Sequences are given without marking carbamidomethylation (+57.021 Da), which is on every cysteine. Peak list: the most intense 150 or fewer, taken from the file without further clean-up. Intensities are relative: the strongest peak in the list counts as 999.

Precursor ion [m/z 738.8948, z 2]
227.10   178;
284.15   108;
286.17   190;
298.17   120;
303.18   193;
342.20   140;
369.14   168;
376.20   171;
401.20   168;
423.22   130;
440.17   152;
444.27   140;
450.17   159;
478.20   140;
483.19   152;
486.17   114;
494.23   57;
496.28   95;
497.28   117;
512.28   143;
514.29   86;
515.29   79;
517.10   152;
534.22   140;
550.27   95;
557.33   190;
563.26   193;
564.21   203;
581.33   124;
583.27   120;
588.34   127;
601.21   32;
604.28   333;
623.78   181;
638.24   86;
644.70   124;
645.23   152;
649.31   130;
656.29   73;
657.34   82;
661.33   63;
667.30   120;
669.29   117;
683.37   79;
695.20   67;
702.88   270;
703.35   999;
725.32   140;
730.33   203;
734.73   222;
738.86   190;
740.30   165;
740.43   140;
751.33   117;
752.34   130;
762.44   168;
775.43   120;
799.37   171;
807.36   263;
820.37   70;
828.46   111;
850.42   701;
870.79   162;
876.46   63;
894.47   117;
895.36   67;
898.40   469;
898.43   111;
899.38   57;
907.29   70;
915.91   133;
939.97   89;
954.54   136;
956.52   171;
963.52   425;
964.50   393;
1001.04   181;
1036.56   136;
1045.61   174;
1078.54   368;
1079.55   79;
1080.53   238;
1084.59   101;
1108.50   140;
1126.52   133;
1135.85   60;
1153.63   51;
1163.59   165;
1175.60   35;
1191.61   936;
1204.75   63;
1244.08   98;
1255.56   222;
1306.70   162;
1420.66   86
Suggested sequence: TAILDLFVDWQR
Est. probability: 0.99
Chemical formula: C69H105N17O19
Calculated monoisotopic mass: 1475.7773 Da
Precursor error: -1.5 ppm
Cleavages seen: 7 of 11
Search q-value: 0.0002
Neutral mass: 1475.775 Da
Order not shown by the fragments: T1-I3, D9-W10, Q11-R12
Explained peaks: b3 at 286.17, y2 at 303.18, int ILD at 342.20, b5-H2O at 496.28, b5 at 514.29, y4 at 604.28, y5 at 703.35, y6 at 850.42, y7 at 963.52, y8 at 1078.54, y8 iso1 at 1079.55, y9 at 1191.61

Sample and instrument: Digested with trypsin. Instrument: timsTOF Pro.